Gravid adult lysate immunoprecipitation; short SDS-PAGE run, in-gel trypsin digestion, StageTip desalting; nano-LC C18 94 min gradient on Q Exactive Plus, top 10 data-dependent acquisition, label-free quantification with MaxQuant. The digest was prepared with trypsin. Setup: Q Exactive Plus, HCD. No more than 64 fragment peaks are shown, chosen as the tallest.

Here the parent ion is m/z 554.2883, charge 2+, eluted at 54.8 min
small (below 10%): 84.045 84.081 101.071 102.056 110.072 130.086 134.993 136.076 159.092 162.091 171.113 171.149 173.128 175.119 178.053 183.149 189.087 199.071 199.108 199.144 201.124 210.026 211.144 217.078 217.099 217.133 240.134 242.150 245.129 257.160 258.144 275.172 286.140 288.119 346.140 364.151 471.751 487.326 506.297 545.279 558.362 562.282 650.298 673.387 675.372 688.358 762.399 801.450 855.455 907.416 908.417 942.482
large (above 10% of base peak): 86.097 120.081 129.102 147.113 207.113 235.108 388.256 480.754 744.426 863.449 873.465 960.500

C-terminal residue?
Lysine (K)

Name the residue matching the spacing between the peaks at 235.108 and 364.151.
Gap 129.043: glutamate (E), residue mass 129.043.

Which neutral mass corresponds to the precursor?
Result 1106.562 Da; calc: (m/z − 1.00728) × 2.

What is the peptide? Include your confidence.
FSEADAVLQK
Chance of being right: 99%

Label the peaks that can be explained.
84.045 imm. E-H2O, 84.081 imm. K-NH3, 86.097 imm. L/I, 101.071 imm. Q, 102.056 imm. E, 120.081 imm. F, 129.102 y1-H2O, 130.086 y1-NH3, 147.113 y1, 171.113 internal AV, 207.113 a2, 217.099 b2-H2O, 235.108 b2, 242.150 internal LQ, 257.160 y2-H2O, 258.144 y2-NH3, 275.172 y2, 286.140 internal DAV, 288.119 internal SEA, 346.140 b3-H2O, 364.151 b3, 388.256 y3, 471.751 y9-H2O++, 480.754 y9++, 487.326 y4, 545.279 parent-H2O++, 558.362 y5, 673.387 y6, 744.426 y7, 855.455 y8-H2O, 873.465 y8, 942.482 y9-H2O, 960.500 y9

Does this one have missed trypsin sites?
Count: 0.

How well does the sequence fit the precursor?
The error is +1.1 ppm relative to the theoretical m/z of 554.2877.

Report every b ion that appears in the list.
b2 and b3.

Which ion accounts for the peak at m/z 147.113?
mz=147.113; ion=y1; description=the last residue (K), charge 1+